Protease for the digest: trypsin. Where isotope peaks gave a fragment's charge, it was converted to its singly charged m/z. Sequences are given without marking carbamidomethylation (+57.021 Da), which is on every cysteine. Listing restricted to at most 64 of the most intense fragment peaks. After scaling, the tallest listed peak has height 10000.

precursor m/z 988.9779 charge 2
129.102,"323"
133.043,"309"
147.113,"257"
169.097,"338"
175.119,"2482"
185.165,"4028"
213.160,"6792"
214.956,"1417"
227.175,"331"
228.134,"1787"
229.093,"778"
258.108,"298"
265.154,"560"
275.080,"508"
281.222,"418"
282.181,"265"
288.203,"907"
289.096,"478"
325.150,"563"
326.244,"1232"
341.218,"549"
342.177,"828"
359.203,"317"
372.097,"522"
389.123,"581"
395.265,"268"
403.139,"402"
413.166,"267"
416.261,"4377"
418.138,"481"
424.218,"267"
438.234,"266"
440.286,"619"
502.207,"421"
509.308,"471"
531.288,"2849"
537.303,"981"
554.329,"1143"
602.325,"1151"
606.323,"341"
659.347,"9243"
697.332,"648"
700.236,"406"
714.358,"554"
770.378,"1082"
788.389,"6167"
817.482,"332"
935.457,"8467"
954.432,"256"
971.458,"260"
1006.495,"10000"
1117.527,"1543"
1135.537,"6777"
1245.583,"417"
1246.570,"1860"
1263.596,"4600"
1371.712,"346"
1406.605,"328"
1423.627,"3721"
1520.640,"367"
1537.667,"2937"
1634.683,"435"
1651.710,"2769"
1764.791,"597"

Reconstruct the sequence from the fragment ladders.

The neutral mass is 1975.941 Da for the 2+ precursor at m/z 988.9779.

Stepping through the y ions from the C-terminus, beginning from water plus a proton (19.018):
y1 175.119: +156.101 = R
y2 288.203: +113.084 = L/I
y3 416.261: +128.058 = Q
y4 531.288: +115.027 = D
y5 602.325: +71.037 = A
y6 659.347: +57.022 = G
y7 788.389: +129.042 = E
y8 935.457: +147.068 = F
y9 1006.495: +71.038 = A
y10 1135.537: +129.042 = E
y11 1263.596: +128.059 = Q
y12 1423.627: +160.031 = C(+57.02)
y13 1537.667: +114.040 = N
y14 1651.710: +114.043 = N
y15 1764.791: +113.081 = L/I
The last y ion falls 212.16 short of MH+, which corresponds to a gap (could be L/I + V, in either order)

b ladder as read from the N-terminus, with a proton (1.007) as the base:
b2 213.160: +212.153 = a gap (could be L/I + V, in either order)
b3 326.244: +113.084 = L/I
b4 440.286: +114.042 = N
b5 554.329: +114.043 = N
b6 714.358: +160.029 = C(+57.02)
b8 971.458: +257.100 = a gap (could be A + W, or C(+57.02) + P, or E + Q, in either order)

These steps get as far as [212.153]LNNCQEAFEGADQLR, leaving the gaps open. L is written for L/I.

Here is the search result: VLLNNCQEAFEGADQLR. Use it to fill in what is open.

The gap of 212.153 is VL, calculated 212.152.
Total: 1975.942 Da calculated, 1975.941 Da from the precursor.

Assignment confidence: near certain, 99%
Labelled peaks:
- 133.043: imm. C(cam)
- 175.119: y1
- 185.165: a2
- 213.160: b2
- 227.175: int LL
- 228.134: int LN
- 229.093: int NN
- 258.108: int QE
- 275.080: int NC
- 288.203: y2
- 289.096: int CQ
- 326.244: b3
- 341.218: int LLN
- 342.177: int LNN
- 389.123: int NNC
- 403.139: int NCQ
- 416.261: y3
- 418.138: int CQE
- 440.286: b4
- 502.207: int LNNC
- 531.288: y4
- 537.303: b5-NH3
- 554.329: b5
- 602.325: y5
- 659.347: y6
- 697.332: b6-NH3
- 714.358: b6
- 770.378: y7-H2O
- 788.389: y7
- 935.457: y8
- 954.432: b8-NH3
- 971.458: b8
- 1006.495: y9
- 1117.527: y10-H2O
- 1135.537: y10
- 1245.583: y11-H2O
- 1246.570: y11-NH3
- 1263.596: y11
- 1406.605: y12-NH3
- 1423.627: y12
- 1520.640: y13-NH3
- 1537.667: y13
- 1634.683: y14-NH3
- 1651.710: y14
- 1764.791: y15